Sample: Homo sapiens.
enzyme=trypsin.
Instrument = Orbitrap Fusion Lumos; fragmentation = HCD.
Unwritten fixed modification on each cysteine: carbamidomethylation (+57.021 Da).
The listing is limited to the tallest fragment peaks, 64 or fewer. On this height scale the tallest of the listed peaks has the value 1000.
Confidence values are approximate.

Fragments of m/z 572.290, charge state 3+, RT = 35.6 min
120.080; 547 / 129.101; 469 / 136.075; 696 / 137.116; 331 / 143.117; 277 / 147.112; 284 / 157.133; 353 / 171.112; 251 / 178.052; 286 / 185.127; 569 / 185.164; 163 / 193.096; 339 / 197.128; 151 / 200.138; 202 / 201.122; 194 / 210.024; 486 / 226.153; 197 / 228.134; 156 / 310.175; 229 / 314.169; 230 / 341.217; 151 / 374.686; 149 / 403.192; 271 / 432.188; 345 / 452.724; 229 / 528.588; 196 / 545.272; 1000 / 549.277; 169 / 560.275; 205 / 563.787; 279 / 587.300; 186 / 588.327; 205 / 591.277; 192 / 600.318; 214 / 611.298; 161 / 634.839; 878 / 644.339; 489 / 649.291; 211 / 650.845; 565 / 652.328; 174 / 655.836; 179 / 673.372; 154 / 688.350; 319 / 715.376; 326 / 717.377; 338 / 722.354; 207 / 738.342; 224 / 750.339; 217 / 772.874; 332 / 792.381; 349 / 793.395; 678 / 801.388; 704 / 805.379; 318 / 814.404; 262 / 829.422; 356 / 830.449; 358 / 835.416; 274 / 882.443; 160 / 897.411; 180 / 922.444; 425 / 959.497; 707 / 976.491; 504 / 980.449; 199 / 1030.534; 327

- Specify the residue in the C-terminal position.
  Arginine, R.

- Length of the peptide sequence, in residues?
  A total of 15 residues.

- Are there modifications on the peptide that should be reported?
  Yes, list a heavy SILAC label on K7 and a heavy SILAC label on R15.

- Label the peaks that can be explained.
  185.13 y1, 432.19 y3, 545.27 y4, 644.34 y5, 715.38 y6, 829.42 y7, 976.49 y8, 600.32 y10^2, 772.87 y13^2, 801.39 y14^2, 171.11 b2, 722.35 b13^2, 655.84 y11-H2O^2, 792.38 y14-H2O^2, 143.12 a2, 120.08 imm(F)

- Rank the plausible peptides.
  LGTDESK[Label:13C(6)15N(2)]FNAVLCSR[Label:13C(6)15N(4)] (99%)

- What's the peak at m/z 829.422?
  Identity of m/z 829.422: y7 - the last 7 residues (NAVLCSR), charge 1+.